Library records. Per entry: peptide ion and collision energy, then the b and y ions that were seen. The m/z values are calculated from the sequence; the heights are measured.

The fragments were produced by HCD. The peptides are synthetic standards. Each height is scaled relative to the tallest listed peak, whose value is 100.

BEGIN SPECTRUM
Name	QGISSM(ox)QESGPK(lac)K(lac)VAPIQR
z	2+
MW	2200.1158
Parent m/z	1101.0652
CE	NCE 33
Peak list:
1324.758   71 "y11" / 1237.726   49 "y10" / 1180.705   60 "y9" / 883.536   25 "y7" / 683.420   28 "y6"
584.352   97 "y5" / 513.314   93 "y4" / 299.171   24 "b3" / 186.087   39 "b2" / 175.119   100 "y1"
END SPECTRUM

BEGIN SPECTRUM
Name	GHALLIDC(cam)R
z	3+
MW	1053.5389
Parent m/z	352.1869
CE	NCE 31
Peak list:
676.345   1 "y5" / 605.377   8 "b6" / 563.261   21 "y4" / 492.293   63 "b5" / 450.177   100 "y3"
395.218   1 "y6^2" / 379.209   39 "b4" / 335.150   63 "y2" / 282.134   2 "y4^2" / 266.125   33 "b3"
225.592   1 "y3^2" / 195.088   12 "b2" / 175.119   14 "y1" / 168.078   1 "y2^2"
END SPECTRUM

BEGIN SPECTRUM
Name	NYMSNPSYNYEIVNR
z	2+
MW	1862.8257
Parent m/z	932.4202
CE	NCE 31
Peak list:
1586.727   8 "y13" / 1476.610   1 "b12" / 1455.686   25 "y12" / 1368.654   16 "y11" / 1254.611   100 "y10"
1234.483   1 "b10" / 1157.559   13 "y9" / 1070.526   12 "y8" / 907.463   14 "y7" / 793.420   16 "y6"
728.347   1 "y12^2" / 707.282   2 "b6" / 630.357   11 "y5" / 627.809   7 "y10^2" / 501.314   13 "y4"
496.186   7 "b4" / 454.235   2 "y7^2" / 409.154   41 "b3" / 388.230   23 "y3" / 289.162   13 "y2"
278.114   58 "b2" / 175.119   29 "y1"
END SPECTRUM

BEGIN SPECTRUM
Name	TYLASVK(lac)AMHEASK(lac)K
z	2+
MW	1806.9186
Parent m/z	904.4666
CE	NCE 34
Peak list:
1543.815   25 "y13" / 1430.731   29 "y12" / 1359.694   22 "y11" / 1272.662   26 "y10" / 1174.593   52 "b10"
1173.593   42 "y9" / 973.477   52 "y8" / 519.270   27 "b9^2" / 449.239   34 "b4" / 378.202   28 "b3"
347.229   75 "y2" / 265.118   90 "b2" / 147.113   100 "y1"
END SPECTRUM

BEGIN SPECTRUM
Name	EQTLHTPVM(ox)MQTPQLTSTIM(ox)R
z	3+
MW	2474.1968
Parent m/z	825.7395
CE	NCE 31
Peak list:
1422.708   4 "y12" / 1413.650   6 "b12" / 1312.602   4 "b11" / 1184.544   4 "b10" / 1163.609   15 "y10"
1077.532   4 "b19^2" / 1062.561   100 "y9" / 1053.503   22 "b9" / 965.508   93 "y8" / 906.468   17 "b8"
837.450   32 "y7" / 807.400   12 "b7" / 724.366   66 "y6" / 710.347   47 "b6" / 707.329   7 "b12^2"
656.805   7 "b11^2" / 646.337   4 "y11^2" / 623.318   43 "y5" / 609.299   15 "b5" / 592.776   7 "b10^2"
582.308   16 "y10^2" / 536.286   15 "y4" / 531.784   87 "y9^2" / 527.255   12 "b9^2" / 483.258   3 "y8^2"
472.240   4 "b4" / 435.238   4 "y3" / 419.229   2 "y7^2" / 258.108   13 "b2" / 175.119   66 "y1"
END SPECTRUM